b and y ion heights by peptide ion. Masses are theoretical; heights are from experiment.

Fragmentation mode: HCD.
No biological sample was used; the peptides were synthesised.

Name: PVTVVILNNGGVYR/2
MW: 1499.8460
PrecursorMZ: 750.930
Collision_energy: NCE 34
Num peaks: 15
175.119 100 y1
197.128 33 b2
298.176 36 b3
338.182 2 y2
397.245 21 b4
496.313 7 b5
551.294 4 y5
665.337 4 y6
779.379 13 y7
892.464 19 y8
1005.548 21 y9
1104.616 20 y10
1203.684 8 y11
1304.732 16 y12
1403.801 2 y13

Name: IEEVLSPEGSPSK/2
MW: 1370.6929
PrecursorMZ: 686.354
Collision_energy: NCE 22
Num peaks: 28
147.113 2 y1
234.145 1 y2
243.134 53 b2
331.198 14 y3
351.177 1 y7^2
372.177 43 b3
394.693 1 y8^2
418.230 2 y4
451.235 1 y9^2
471.245 50 b4
475.251 5 y5
500.769 1 y10^2
565.290 10 y11^2
584.329 30 b5
604.294 1 y6
629.812 5 y12^2
671.361 16 b6
701.346 67 y7
768.414 1 b7
788.378 100 y8
897.456 1 b8
901.463 69 y9
954.478 1 b9
1000.531 23 y10
1041.510 5 b10
1129.573 46 y11
1225.595 1 b12
1258.616 5 y12

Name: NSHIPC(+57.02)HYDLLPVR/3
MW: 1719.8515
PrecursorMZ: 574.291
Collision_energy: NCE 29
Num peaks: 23
175.119 11 y1
202.082 6 b2
339.141 34 b3
371.240 26 y3
423.687 26 b7^2
452.225 20 b4
484.324 17 y4
505.219 11 b8^2
506.782 16 y8^2
562.733 15 b9^2
586.798 12 y9^2
597.408 28 y5
619.275 7 b10^2
635.324 100 y10^2
675.817 6 b11^2
691.866 33 y11^2
709.309 7 b6
712.435 45 y6
760.396 18 y12^2
846.368 5 b7
875.499 33 y7
1012.557 7 y8
1269.641 6 y10

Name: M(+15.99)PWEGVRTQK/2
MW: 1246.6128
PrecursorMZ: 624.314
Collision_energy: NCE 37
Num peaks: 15
147.113 12 y1
245.095 11 b2
275.171 2 y2
344.709 3 y6^2
376.219 6 y3
431.175 15 b3
502.270 10 y8^2
532.320 12 y4
550.796 31 y9^2
560.217 3 b4
631.389 6 y5
688.410 82 y6
817.453 100 y7
1003.532 61 y8
1100.585 22 y9

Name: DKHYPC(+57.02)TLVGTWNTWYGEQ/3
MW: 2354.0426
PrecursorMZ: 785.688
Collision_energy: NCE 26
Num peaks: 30
147.076 100 y1
244.129 4 b2
276.119 9 y2
333.140 18 y3
381.188 2 b3
401.171 1 b6^2
451.695 2 b7^2
496.204 22 y4
508.237 11 b8^2
544.251 15 b4
557.771 13 b9^2
586.282 3 b10^2
636.806 4 b11^2
641.304 2 b5
682.283 5 y5
729.845 4 b12^2
783.331 2 y6
786.867 9 b13^2
801.335 2 b6
837.391 25 b14^2
897.374 1 y7
902.383 2 b7
930.430 22 b15^2
1011.962 12 b16^2
1015.467 5 b8
1040.473 9 b17^2
1104.994 16 b18^2
1114.535 7 b9
1171.556 2 b10
1272.604 2 b11

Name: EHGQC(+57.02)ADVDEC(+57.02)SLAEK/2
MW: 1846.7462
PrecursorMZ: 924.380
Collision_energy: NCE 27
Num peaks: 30
147.113 18 y1
267.109 100 b2
276.155 23 y2
324.130 19 b3
347.193 37 y3
452.189 18 b4
460.277 9 y4
547.309 17 y5
612.219 9 b5
683.257 14 b6
694.746 8 b12^2
707.339 16 y6
791.330 4 y14^2
798.284 14 b7
836.382 29 y7
851.328 10 b15^2
859.859 46 y15^2
897.352 18 b8
951.409 45 y8
1012.379 13 b9
1050.477 38 y9
1141.422 8 b10
1165.504 40 y10
1236.541 39 y11
1388.484 4 b12
1396.572 45 y12
1501.568 10 b13
1524.630 7 y13
1572.605 12 b14
1581.652 99 y14

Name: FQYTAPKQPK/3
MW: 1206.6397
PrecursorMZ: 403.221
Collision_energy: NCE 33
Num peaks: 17
147.113 18 y1
244.166 59 y2
250.663 1 y4^2
276.134 27 b2
299.190 58 y5^2
334.708 27 y6^2
372.224 17 y3
385.232 13 y7^2
439.198 4 b3
466.764 12 y8^2
500.319 17 y4
530.793 1 y9^2
540.245 1 b4
597.372 100 y5
668.409 31 y6
769.457 24 y7
932.520 2 y8

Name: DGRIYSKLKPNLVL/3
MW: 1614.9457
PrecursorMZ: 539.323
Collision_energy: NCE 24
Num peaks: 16
132.102 38 y1
231.170 15 y2
303.156 2 b5^2
398.768 1 y7^2
410.719 5 b7^2
467.261 7 b8^2
531.309 10 b9^2
555.350 2 y5
605.304 3 b5
636.857 9 b11^2
683.445 2 y6
692.336 4 b6
693.399 100 b12^2
742.933 100 b13^2
796.529 4 y7
820.431 1 b7

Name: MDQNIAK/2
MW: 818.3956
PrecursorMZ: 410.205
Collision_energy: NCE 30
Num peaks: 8
147.113 26 y1
218.150 21 y2
247.075 11 b2
331.234 8 y3
375.133 3 b3
445.277 13 y4
573.336 29 y5
688.362 100 y6

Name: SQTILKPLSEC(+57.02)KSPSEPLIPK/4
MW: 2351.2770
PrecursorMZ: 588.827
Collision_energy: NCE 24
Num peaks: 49
147.113 1 y1
216.098 43 b2
244.166 15 y2
284.197 6 y5^2
317.146 7 b3
336.208 1 b6^2
357.250 1 y3
430.230 1 b4
440.761 3 y8^2
462.243 1 y12^3
462.587 1 b12^3
470.334 1 y4
484.277 3 y9^2
491.254 1 y13^3
491.597 1 b13^3
543.314 1 b5
548.324 1 y10^2
549.314 1 b10^2
561.299 5 y15^3
567.386 6 y5
595.973 1 b16^3
603.997 4 y16^3
628.339 4 y11^2
641.692 12 y17^3
671.409 1 b6
679.387 17 y18^3
692.861 1 y12^2
693.376 1 b12^2
696.429 1 y6
703.714 1 b19^3
713.069 100 y19^3
736.064 1 b20^3
736.377 4 y13^2
736.893 4 b13^2
755.756 1 y20^3
783.461 1 y7
785.419 1 b14^2
792.919 1 y14^2
828.935 1 b15^2
841.445 11 y15^2
880.514 4 y8
893.456 1 b16^2
905.493 2 y16^2
962.035 2 y17^2
967.546 2 y9
998.525 1 b18^2
1095.641 1 y10
1097.620 1 b10
1257.651 1 b11